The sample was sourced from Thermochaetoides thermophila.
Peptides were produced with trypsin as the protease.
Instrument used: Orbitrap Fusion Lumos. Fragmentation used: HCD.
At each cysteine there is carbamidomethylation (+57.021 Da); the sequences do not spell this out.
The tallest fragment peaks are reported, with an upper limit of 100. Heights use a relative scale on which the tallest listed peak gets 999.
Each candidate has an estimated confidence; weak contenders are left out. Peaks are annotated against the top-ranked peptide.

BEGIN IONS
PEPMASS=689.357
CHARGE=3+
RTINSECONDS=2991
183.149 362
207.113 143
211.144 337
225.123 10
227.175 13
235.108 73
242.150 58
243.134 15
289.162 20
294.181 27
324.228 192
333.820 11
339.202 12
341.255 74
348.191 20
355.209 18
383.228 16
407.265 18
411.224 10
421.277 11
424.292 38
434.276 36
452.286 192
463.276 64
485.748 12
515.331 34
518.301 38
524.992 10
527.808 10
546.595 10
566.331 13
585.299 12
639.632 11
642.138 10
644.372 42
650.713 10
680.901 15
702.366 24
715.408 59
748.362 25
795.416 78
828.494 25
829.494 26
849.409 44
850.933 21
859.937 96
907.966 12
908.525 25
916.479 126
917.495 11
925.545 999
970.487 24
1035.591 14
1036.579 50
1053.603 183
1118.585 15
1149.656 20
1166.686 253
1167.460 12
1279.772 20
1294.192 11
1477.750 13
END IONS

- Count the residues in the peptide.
  Residue count: 18.

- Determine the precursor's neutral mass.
  2065.049 Da. Working: subtract the proton mass 1.00728 from the m/z, then multiply by 3.

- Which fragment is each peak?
  355.209: y3; 585.299: y5; 748.362: y6; 849.409: y7; 702.366: y12++; 795.416: y14++; 859.937: y15++; 916.479: y16++; 235.108: b2; 348.191: b3; 1118.585: b10; 850.933: y15-H2O++; 907.966: y16-NH3++; 207.113: a2

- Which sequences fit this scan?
  SFLESVIRDAVTYTEHAK (0.99)